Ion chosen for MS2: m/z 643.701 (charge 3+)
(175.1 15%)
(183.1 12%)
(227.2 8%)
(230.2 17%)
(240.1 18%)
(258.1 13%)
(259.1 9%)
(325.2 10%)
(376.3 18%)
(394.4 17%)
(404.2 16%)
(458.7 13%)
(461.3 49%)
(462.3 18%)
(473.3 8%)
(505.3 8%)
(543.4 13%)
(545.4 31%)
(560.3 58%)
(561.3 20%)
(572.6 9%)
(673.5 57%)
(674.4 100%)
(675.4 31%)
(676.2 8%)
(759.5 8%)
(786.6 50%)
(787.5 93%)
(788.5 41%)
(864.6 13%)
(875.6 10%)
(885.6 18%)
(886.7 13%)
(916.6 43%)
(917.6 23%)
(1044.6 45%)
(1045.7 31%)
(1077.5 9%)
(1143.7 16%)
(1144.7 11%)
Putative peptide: [+229.1629]-SLDEIEQVILVGGATR
How sure: near certain
Close rivals: none
Modifications: a TMT 6/10/11-plex tag on the N-terminus
Formula: C81[13C]4H146N21[15N]O28
Monoisotopic mass: 1928.0781 Da
Matched intensity: 82%
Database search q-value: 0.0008
Measured neutral mass: 1928.081 Da
Termini: one end was not made by the enzyme
Marked peaks:
mz,ion
175.1,y1
258.1,y2-H2O
404.2,y4
461.3,y5
462.3,y5 isotope
543.4,y6-NH3
545.4,b3
560.3,y6
561.3,y6 isotope
572.6,b8++
673.5,y7
674.4,b4
675.4,b4 isotope
759.5,a5
786.6,y8
787.5,b5
788.5,b5 isotope
885.6,y9
886.7,y9 isotope
916.6,b6
917.6,b6 isotope
1044.6,b7
1045.7,b7 isotope
1143.7,b8
1144.7,b8 isotope

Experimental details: The sample was prepared from Homo sapiens. Proteolysis: trypsin. Mass spectrometer Orbitrap Fusion, fragmentation HCD. Fragment tolerance: 0.5 m/z.